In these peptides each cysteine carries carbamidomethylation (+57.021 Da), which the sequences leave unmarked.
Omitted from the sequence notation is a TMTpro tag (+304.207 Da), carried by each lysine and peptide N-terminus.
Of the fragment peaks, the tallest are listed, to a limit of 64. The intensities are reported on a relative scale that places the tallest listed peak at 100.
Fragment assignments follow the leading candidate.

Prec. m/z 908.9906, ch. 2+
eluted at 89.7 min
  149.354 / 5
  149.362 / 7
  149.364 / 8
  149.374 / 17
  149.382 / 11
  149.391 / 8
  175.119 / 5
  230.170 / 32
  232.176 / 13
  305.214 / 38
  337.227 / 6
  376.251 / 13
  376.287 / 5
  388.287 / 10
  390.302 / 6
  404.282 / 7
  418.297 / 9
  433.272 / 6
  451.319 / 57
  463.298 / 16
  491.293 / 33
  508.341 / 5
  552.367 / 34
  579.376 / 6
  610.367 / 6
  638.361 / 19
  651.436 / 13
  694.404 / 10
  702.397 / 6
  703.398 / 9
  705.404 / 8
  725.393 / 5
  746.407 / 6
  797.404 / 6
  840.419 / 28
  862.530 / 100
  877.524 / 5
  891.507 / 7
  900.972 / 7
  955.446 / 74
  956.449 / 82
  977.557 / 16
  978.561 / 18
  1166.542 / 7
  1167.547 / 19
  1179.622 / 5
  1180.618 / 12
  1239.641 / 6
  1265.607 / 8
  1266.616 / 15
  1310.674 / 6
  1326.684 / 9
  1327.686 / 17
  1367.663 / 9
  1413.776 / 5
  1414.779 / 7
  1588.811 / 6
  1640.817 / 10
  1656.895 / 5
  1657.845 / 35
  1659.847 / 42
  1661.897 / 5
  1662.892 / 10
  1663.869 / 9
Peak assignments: whole tag at 305.214, y_1 at 451.319, a_1 at 463.298, b_1 at 491.293, y_2 at 552.367, a_2 at 610.367, b_2 at 638.361, y_3 at 651.436, b_3 at 725.393, b_4 at 840.419, y_5 at 862.530, b_5 at 955.446, b_5 isotope at 956.449, y_6 at 977.557, y_6 isotope at 978.561, b_7 at 1166.542, y_8 at 1179.622, b_8 at 1265.607, y_9 at 1326.684
Rank 1: WFSDDPNVTK
P(correct): 99%
Modifications: only the fixed ones | Bonds covered: 8 of 9 | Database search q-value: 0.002 | From protein: Apoptosis-inducing factor 1, mitochondrial (AIFM1, O95831) | Location: 180-189 | Termini: one end was not made by the enzyme

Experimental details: Biological source: Homo sapiens. Sample details: strain: GSC456; material: glioblastoma stem cells; health: glioblastoma; fraction: 04. Proteins were cut into peptides with trypsin. Instrument: Orbitrap Fusion Lumos (fragmentation by HCD).